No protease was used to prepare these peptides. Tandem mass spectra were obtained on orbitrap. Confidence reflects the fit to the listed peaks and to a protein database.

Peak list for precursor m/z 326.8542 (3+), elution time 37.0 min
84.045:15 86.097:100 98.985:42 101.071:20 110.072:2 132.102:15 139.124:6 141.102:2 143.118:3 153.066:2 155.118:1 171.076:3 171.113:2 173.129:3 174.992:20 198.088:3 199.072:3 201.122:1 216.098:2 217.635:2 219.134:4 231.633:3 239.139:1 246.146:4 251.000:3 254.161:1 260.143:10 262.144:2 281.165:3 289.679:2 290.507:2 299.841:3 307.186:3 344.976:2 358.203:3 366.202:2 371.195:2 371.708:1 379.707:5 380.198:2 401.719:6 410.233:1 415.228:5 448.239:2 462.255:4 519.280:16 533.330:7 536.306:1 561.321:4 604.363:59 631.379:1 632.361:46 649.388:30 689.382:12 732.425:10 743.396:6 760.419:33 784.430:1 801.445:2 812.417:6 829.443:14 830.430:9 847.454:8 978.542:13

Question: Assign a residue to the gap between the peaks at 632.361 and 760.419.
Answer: With a residue mass of 128.059, glutamine (Q) matches the gap of 128.058.

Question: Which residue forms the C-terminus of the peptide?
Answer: Leucine or isoleucine [L/I].

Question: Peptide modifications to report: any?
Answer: None.

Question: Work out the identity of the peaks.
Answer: 132.10 -> y1 | 219.13 -> y2 | 462.26 -> b4 | 231.63 -> b4(2+) | 519.28 -> b5 | 260.14 -> b5(2+) | 632.36 -> b6 | 760.42 -> b7 | 847.45 -> b8 | 201.12 -> y2-H2O | 307.19 -> b3-H2O | 743.40 -> b7-NH3 | 371.71 -> b7-H2O(2+) | 829.44 -> b8-H2O | 830.43 -> b8-NH3 | 415.23 -> b8-H2O(2+) | 141.10 -> a2 | 604.36 -> a6 | 732.43 -> a7 | 978.54 -> precursor | 143.12 -> int(GL-CO) | 171.11 -> int(GL) | 198.09 -> int(QS-H2O) | 216.10 -> int(QS) | 254.16 -> int(PR) | 448.24 -> int(PRHG) | 561.32 -> int(PRHGL) | 689.38 -> int(PRHGLQ) | 84.05 -> imm(Q-NH3) | 86.10 -> imm(L/I) | 101.07 -> imm(Q) | 110.07 -> imm(H)

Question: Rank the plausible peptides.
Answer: APRHGLQSL, almost certain